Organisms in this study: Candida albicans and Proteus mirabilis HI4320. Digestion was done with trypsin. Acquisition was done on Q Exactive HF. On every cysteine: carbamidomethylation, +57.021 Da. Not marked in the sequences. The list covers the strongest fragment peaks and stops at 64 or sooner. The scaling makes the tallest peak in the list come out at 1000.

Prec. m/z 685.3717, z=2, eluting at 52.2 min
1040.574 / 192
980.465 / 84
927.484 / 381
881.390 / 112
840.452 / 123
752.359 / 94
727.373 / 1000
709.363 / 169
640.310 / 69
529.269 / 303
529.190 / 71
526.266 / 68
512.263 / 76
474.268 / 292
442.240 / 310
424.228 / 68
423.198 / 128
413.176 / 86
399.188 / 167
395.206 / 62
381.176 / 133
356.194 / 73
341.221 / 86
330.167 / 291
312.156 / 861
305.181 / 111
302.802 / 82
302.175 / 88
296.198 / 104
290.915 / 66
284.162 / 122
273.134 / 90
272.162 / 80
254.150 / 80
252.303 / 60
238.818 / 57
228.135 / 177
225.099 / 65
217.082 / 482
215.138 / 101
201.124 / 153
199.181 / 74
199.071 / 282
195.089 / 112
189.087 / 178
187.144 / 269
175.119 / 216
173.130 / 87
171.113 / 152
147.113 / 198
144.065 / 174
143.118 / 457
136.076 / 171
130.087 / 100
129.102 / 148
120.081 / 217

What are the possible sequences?
DTILSLPTSHGTK
Estimated probability: 99%

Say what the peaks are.
y7	727.373
b3-H2O	312.156
b2	217.082
y9	927.484
y4	442.240
y5	529.269
b3	330.167
b2-H2O	199.071
TI-CO internal	187.144
y1	147.113
y10	1040.574
a2	189.087
y7-H2O	709.363
LS internal	201.124
y1-H2O	129.102
PTSH internal	423.198
y8	840.452
HG internal	195.089
y3	305.181
TI internal	215.138
y1-NH3	130.087
a3	302.175
LS-CO internal	173.130
b5-H2O	512.263
y4-H2O	424.228
SH internal	225.099

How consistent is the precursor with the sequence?
Theory gives m/z 685.3697; the error is then +2.9 ppm.